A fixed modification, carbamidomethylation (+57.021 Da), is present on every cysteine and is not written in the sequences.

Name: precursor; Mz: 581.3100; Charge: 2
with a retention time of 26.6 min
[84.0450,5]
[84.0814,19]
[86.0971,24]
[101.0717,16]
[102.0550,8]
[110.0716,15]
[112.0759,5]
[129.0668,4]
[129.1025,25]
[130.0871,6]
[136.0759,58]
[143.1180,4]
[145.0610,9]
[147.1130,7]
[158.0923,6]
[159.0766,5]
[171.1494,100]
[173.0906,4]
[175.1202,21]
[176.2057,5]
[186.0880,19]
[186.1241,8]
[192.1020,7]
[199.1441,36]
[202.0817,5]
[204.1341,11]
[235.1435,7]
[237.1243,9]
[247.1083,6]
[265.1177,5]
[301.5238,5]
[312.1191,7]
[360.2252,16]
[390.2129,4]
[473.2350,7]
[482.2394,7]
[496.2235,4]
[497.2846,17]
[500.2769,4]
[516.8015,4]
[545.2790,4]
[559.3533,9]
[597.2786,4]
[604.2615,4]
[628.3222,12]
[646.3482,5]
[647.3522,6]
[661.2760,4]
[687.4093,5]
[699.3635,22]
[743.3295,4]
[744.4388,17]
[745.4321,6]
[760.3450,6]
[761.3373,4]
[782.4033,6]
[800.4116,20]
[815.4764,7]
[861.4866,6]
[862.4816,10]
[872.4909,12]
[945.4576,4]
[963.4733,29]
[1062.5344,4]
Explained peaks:
m/z 147.1130: y1 +K
m/z 204.1341: y2 +G
m/z 360.2252: y4 +GV
m/z 497.2846: y5 +H
m/z 628.3222: y6 +M
m/z 699.3635: y7 +A
m/z 800.4116: y8 +T
m/z 963.4733: y9 +Y
m/z 482.2394: y9++
m/z 1062.5344: y10 +V
m/z 199.1441: b2 +VV
m/z 129.1025: y1-H2O
m/z 130.0871: y1-NH3
m/z 186.1241: y2-H2O
m/z 782.4033: y8-H2O
m/z 945.4576: y9-H2O
m/z 473.2350: y9-H2O++
m/z 171.1494: a2
m/z 173.0906: int(TA)
m/z 237.1243: int(YT-CO)
m/z 247.1083: int(YT-H2O)
m/z 265.1177: int(YT)
m/z 84.0814: imm K-NH3
m/z 110.0716: imm H
m/z 136.0759: imm Y
Peptide matches: {"VVYTAMHGVGK": 0.99}
Mods: none
Formula: C52H84N14O14S
Mass error: +3.6 ppm
Share of listed intensity explained: 61%
Bonds covered: 9 of 10
Neutral mass: 1160.605 Da
Residues whose order the peaks leave open: G8-V9

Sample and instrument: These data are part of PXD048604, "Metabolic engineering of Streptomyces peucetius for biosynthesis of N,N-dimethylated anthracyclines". In terms of species, the sample is from Streptomyces peucetius subsp. caesius. Proteolytic enzyme: trypsin. Data were collected with HCD fragmentation on Q Exactive HF.